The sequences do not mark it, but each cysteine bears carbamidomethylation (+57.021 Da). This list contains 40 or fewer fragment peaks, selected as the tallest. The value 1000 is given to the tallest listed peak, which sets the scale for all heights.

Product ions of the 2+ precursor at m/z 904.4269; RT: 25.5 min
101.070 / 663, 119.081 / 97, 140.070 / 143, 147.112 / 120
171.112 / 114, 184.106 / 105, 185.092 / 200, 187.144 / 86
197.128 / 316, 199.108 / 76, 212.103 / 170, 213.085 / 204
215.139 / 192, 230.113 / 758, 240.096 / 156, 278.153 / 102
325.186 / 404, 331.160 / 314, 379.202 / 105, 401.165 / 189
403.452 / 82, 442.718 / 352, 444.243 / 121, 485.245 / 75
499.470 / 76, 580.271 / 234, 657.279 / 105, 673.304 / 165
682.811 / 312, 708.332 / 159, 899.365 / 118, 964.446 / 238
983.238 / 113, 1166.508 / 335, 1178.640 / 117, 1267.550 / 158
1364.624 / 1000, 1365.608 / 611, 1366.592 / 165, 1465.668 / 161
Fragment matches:
147.112	y1
278.153	y2
379.202	y3
580.271	y5
708.332	y6
964.446	y8
1166.508	y10
1267.550	y11
1364.624	y12
682.811	y12++
1465.668	y13
215.139	b2
444.243	b4
197.128	b2-H2O
325.186	b3-H2O
187.144	a2
171.112	internal-TP-CO
199.108	internal-TP
212.103	internal-TQ-H2O
230.113	internal-TQ
331.160	internal-TQT
401.165	internal-PTSD
657.279	internal-PTSDQQ
101.070	imm(Q)
Putative peptide: ITQTPTSDQQQNSTMK, near certain, 99%
Molecular formula: C72H122N22O30S
Calculated monoisotopic mass: 1806.8418 Da
Error: -1.4 ppm
Intensity explained: 70%
Cleavages seen: 11 of 15
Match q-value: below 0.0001
Protein: Membrane protein insertase YidC (yidC, A0AA87TFL3)
Precursor neutral mass: 1806.839 Da
Residues the ladder does not order: I1-T2, S7-D8, N12-S13

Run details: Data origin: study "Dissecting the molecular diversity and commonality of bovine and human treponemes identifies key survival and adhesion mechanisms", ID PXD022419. Recorded for this sample: material: cell pellet. The peptides result from digestion with trypsin. Data were collected on Q Exactive.